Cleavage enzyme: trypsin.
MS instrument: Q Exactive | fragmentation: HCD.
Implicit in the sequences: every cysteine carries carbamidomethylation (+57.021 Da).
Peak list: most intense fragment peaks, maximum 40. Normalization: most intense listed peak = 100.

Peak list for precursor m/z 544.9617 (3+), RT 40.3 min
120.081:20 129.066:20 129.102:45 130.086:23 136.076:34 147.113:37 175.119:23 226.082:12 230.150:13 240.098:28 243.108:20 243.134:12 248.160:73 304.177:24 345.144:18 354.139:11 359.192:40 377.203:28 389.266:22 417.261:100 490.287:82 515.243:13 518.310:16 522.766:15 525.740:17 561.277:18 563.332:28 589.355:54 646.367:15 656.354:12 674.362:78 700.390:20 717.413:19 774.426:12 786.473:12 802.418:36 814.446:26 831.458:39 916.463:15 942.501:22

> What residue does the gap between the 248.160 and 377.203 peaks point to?
The observed gap, 129.043, agrees with the residue mass of glutamate (E), 129.043.

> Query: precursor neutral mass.
Evaluating 3 × (m/z − 1.00728) gives 1631.863 Da.

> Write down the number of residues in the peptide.
Peptide length = 13 residues.

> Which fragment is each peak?
y1 +K at 147.113; y2 +T at 248.160; y3 +E at 377.203; y4 +L at 490.287; y5 +V at 589.355; y6 +Q at 717.413; y7 +N at 831.458; b2 +RF at 304.177; b3 +L at 417.261; b5 +EQ at 674.362; b6 +Q at 802.418; b7 +N at 916.463; b8^2 +Q at 522.766; y1-H2O at 129.102; y1-NH3 at 130.086; y2-H2O at 230.150; y3-H2O at 359.192; y6-NH3 at 700.390; b5-H2O at 656.354; a3 at 389.266; a5 at 646.367; a6 at 774.426; int(QN) at 243.108; int(LE) at 243.134; F immonium at 120.081

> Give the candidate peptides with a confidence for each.
RFLEQQNQVLETK, 99%